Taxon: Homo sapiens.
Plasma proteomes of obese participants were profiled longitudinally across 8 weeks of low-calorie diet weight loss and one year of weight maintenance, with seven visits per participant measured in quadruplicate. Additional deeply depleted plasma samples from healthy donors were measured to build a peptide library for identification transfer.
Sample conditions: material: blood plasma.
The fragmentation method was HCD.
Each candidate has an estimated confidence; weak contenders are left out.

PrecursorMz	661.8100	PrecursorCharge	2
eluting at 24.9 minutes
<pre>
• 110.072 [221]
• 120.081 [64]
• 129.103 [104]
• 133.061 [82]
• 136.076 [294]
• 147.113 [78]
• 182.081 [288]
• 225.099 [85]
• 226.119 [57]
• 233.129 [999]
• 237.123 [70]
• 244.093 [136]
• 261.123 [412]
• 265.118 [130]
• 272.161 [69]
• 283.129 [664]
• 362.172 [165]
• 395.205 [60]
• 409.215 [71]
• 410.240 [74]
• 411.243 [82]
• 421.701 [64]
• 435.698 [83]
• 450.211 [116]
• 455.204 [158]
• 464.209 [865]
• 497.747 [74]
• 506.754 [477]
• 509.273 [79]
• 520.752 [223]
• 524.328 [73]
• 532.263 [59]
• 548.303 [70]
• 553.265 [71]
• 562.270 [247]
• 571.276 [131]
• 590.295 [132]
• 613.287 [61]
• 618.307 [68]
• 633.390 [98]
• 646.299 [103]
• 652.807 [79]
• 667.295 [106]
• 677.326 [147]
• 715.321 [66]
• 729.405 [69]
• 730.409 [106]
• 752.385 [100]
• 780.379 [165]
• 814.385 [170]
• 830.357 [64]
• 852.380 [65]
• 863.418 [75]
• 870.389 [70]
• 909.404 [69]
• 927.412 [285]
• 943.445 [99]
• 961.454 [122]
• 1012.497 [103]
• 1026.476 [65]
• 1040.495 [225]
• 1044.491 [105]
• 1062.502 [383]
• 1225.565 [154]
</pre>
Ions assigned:
182.081  y1
283.129  y2
590.295  y5
677.326  y6
814.385  y7
961.454  y8
1062.502  y9
1225.565  y10
613.287  y10^2
261.123  b2
362.172  b3
646.299  b5
870.389  b7
435.698  b7^2
927.412  b8
464.209  b8^2
1040.495  b9
520.752  b9^2
571.276  b10^2
265.118  y2-H2O
943.445  y8-H2O
1044.491  y9-H2O
715.321  b6-H2O
852.380  b7-H2O
909.404  b8-H2O
455.204  b8-H2O^2
562.270  b10-H2O^2
233.129  a2
618.307  a5
1012.497  a9
652.807  precursor-H2O^2
225.099  internal-HS
272.161  internal-GIT
395.205  internal-SHGI
110.072  imm(H)
120.081  imm(F)
136.076  imm(Y)
Assignment: PYTFHSHGITY
Reliability: 0.99
Lower-ranked matches: none
Chemical formula: C63H83N15O17 | Mass error: -2.8 ppm | Intensity explained: 74% | From protein: Ceruloplasmin (CP, P00450) | Protein positions: 116-126 | Organism: Homo sapiens | Neutral mass: 1321.605 Da | Stretches of unproven order: none